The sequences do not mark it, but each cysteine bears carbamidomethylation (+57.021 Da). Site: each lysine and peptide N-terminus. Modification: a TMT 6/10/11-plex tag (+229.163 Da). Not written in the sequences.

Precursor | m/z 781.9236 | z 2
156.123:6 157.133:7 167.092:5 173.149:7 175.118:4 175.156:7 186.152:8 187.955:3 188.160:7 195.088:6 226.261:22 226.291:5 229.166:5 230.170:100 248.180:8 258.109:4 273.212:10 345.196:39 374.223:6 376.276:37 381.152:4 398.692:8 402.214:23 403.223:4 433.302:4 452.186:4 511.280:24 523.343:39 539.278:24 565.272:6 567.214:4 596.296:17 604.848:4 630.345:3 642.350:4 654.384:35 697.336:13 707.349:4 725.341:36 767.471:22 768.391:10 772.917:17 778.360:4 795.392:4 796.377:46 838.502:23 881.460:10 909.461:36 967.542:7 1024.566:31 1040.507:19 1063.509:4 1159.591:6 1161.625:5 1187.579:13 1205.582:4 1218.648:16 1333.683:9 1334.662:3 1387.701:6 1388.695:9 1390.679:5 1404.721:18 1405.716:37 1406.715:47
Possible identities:
#1 DGHGEAIMFK: 99%
Mods: only the fixed ones; Mass error: -0.1 ppm; Intensity explained: 67%; Source protein: Protein-arginine deiminase type-2 (PADI2, Q9Y2J8); Protein positions: 507-516; Residues whose order the peaks leave open: none
Labelled peaks: 376.276: y1, 523.343: y2, 654.384: y3, 767.471: y4, 838.502: y5, 967.542: y6, 1024.566: y7, 1161.625: y8, 1218.648: y9, 345.196: b1, 402.214: b2, 539.278: b3, 596.296: b4, 725.341: b5, 796.377: b6, 398.692: b6^2, 909.461: b7, 1040.507: b8, 1187.579: b9, 778.360: b6-18, 374.223: a2, 511.280: a3, 772.917: precursor-18^2, 167.092: int(GH-28), 195.088: int(GH), 258.109: int(GEA), 381.152: int(GHGE), 230.170: tag ion

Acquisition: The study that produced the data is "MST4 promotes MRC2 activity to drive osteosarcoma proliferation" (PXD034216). Sample organism: Homo sapiens. The sample: strain: SaOS-2; material: osteosarcoma cells; tmt mix: MST4 overexpression and empty vector control, three replicates each. Digestion: trypsin. MS/MS on Orbitrap Fusion, fragmentation by HCD.